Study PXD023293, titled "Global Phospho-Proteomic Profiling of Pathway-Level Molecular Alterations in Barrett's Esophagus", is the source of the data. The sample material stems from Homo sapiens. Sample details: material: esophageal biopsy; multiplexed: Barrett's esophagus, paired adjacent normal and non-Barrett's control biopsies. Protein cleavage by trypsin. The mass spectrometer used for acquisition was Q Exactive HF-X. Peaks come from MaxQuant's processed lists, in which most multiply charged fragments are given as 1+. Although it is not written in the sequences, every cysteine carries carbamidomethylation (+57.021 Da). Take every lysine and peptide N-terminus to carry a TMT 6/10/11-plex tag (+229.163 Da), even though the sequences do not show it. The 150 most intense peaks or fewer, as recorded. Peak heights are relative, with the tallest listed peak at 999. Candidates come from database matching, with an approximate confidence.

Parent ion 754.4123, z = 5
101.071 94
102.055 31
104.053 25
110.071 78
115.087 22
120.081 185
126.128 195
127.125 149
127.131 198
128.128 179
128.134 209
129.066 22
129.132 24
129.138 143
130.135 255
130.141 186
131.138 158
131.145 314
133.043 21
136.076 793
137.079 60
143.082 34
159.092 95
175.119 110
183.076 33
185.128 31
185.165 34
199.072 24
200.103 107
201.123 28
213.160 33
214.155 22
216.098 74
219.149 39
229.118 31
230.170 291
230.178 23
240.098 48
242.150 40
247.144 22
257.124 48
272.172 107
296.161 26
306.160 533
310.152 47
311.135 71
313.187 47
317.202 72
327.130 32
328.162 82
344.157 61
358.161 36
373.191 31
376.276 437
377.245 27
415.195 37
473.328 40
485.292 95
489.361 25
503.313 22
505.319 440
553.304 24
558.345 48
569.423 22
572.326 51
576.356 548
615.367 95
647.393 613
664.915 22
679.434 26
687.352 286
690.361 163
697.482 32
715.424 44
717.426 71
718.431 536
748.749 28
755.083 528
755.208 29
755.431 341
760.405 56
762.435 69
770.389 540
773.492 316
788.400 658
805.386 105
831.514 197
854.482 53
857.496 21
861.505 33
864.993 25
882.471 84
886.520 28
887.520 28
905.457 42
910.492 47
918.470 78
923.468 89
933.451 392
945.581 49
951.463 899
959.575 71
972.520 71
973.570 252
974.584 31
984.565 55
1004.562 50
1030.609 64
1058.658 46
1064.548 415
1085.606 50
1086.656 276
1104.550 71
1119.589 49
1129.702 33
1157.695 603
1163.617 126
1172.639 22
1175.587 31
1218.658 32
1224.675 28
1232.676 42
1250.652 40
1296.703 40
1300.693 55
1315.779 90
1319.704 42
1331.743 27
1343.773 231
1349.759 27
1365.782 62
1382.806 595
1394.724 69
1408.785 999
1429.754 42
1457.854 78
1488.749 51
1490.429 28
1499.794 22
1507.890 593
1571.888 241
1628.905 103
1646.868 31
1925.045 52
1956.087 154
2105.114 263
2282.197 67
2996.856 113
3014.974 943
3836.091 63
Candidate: SPASDTYIVFGEAKIEDLSQQAQLAAAEK
Chance of being right: 0.99
Alternatives: n/a
Mods: only the fixed ones; Theoretical neutral mass: 3767.0238 Da; Precursor error: +0.4 ppm; Explained intensity: 52%; Bond coverage: 18 of 28; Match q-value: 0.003; Taxon: Homo sapiens
Assignments: 376.28 = y1; 505.32 = y2; 576.36 = y3; 647.39 = y4; 718.43 = y5; 831.51 = y6; 959.58 = y7; 1030.61 = y8; 317.20 = b1; 485.29 = b3; 572.33 = b4; 687.35 = b5; 788.40 = b6; 951.46 = b7; 1064.55 = b8; 1163.62 = b9; 1925.05 = b14; 2282.20 = b17; 558.35 = y3-H2O; 770.39 = b6-H2O; 933.45 = b7-H2O; 760.41 = a6; 923.47 = a7; 115.09 = internal-AA-CO; 143.08 = internal-AA; 185.13 = internal-LA; 185.17 = internal-IV-CO; 200.10 = internal-QA; 201.12 = internal-LS; 213.16 = internal-IV; 214.16 = internal-QL-CO; 216.10 = internal-SQ; 219.15 = internal-VF-CO; 229.12 = internal-DL; 242.15 = internal-QL; 247.14 = internal-VF; 257.12 = internal-QQ; 313.19 = internal-AQL; 328.16 = internal-QQA; 344.16 = internal-SQQ; 358.16 = internal-IED; 415.20 = internal-SQQA; 615.37 = internal-GEAK; 715.42 = internal-KIED; 101.07 = immonium Q; 102.06 = immonium E; 120.08 = immonium F; 136.08 = immonium Y; 230.17 = cleaved tag; 126.13 = reporter; 127.13 = reporter; 127.13 = reporter; 128.13 = reporter; 128.13 = reporter; 129.13 = reporter; 129.14 = reporter; 130.14 = reporter; 130.14 = reporter; 131.14 = reporter; 131.15 = reporter; 137.08 = immonium Y M+1